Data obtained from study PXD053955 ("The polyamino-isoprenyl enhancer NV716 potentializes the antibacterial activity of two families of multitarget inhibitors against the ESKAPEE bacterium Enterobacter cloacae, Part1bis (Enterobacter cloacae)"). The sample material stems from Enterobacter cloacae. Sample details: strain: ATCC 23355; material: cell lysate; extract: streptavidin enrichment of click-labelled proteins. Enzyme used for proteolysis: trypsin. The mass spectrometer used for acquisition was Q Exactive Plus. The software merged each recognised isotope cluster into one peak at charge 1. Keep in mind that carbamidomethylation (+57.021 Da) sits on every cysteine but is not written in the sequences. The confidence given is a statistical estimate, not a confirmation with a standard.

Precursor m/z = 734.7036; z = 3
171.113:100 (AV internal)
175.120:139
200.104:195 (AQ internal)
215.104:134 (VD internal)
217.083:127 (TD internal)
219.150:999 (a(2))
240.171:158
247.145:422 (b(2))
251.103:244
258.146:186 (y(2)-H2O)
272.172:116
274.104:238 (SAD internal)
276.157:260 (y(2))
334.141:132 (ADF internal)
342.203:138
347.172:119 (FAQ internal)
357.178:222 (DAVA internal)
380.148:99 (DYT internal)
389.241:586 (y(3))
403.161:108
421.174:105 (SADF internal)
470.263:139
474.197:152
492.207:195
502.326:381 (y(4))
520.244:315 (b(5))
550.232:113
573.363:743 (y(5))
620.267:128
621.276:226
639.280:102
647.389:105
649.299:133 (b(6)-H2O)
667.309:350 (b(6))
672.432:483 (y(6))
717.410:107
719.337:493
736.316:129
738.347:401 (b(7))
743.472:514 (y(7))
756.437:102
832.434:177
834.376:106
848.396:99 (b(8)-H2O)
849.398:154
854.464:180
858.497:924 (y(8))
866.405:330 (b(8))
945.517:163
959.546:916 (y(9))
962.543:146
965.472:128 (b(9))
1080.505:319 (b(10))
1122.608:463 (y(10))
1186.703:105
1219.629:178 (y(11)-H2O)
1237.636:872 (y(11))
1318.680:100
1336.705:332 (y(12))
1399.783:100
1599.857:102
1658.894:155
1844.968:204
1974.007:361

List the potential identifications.
1) FVSADFAQVDYTDAVAILEK, probability 99%

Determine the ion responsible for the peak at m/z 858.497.
Assignment for m/z 858.497: y(8), i.e. the last 8 residues (DAVAILEK), charge 1+.

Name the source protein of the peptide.
Asparagine--tRNA ligase (asnS, A0A7H8UJM9), residues 303 to 322.